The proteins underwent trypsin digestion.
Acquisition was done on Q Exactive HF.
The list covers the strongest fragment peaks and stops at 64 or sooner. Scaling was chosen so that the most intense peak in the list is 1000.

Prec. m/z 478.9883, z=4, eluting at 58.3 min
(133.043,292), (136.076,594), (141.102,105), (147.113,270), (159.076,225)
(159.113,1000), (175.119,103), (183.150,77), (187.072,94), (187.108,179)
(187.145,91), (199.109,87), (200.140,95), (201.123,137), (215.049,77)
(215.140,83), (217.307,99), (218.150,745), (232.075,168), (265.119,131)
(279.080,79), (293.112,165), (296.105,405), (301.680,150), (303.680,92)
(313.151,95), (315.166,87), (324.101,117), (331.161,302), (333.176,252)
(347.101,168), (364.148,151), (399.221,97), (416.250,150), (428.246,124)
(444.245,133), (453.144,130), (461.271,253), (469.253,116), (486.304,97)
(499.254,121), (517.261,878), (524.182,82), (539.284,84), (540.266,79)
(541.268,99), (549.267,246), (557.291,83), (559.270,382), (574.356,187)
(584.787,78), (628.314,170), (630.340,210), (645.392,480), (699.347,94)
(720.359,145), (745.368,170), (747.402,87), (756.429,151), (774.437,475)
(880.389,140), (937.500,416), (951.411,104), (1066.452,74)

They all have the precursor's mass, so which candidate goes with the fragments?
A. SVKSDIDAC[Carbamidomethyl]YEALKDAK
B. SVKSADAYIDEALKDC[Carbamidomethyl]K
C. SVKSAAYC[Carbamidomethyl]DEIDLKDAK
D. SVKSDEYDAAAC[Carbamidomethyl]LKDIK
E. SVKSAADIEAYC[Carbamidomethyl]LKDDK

A
The b and y ion matches total 15 for A, 2 for B, 6 for C, 4 for D and 2 for E.

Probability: 0.99
Annotated peaks: 133.043: immonium C(cam), 136.076: immonium Y, 147.113: y1, 159.076: internal DA-28, 159.113: a2, 187.072: internal DA, 187.108: b2, 200.140: y2-18, 201.123: y2-17, 218.150: y2, 232.075: internal AC[Carbamidomethyl], 265.119: internal YE-28, 293.112: internal YE, 296.105: internal C[Carbamidomethyl]Y-28, 313.151: internal KSD-18, 315.166: y3-18, 324.101: internal C[Carbamidomethyl]Y, 331.161: internal KSD, 333.176: y3, 347.101: internal DAC[Carbamidomethyl], 364.148: internal YEA, 428.246: internal ALKD, 444.245: y4-17, 453.144: internal C[Carbamidomethyl]YE, 461.271: y4, 469.253: y8^2, 499.254: b5-18, 517.261: b5, 524.182: internal AC[Carbamidomethyl]YE, 540.266: y9-18^2, 549.267: y9^2, 574.356: y5, 584.787: y10^2, 630.340: b6, 645.392: y6, 745.368: b7, 756.429: y7-18, 774.437: y7, 937.500: y8